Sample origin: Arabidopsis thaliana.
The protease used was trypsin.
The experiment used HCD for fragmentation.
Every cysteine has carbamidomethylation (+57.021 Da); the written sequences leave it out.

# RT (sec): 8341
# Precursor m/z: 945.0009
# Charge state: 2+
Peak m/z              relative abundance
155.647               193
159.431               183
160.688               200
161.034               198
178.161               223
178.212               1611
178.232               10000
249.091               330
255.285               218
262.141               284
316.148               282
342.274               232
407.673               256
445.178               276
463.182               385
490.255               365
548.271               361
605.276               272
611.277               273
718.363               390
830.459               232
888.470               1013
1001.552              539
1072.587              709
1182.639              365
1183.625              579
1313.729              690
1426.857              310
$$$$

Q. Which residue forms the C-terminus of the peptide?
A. That is lysine (K).

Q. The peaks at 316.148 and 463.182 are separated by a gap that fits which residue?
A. Observed difference: 147.034. Matching residue: methionine (M) with oxidation. Residue mass: 147.035.

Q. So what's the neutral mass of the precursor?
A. 1887.987 Da, obtained as 2 × (m/z − 1.00728).

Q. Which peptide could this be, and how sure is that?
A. VDTM[Oxidation]IIQAIGLLDDLDK
Confidence: secure, 99%

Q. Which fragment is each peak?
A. 262.141 -> y2; 490.255 -> y4; 605.276 -> y5; 718.363 -> y6; 888.470 -> y8; 1072.587 -> y10; 1313.729 -> y12; 316.148 -> b3; 463.182 -> b4; 1001.552 -> b9; 1182.639 -> y11-18; 1183.625 -> y11-17; 445.178 -> b4-18

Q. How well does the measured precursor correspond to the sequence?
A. +0.5 ppm, based on a calculated m/z of 945.0004.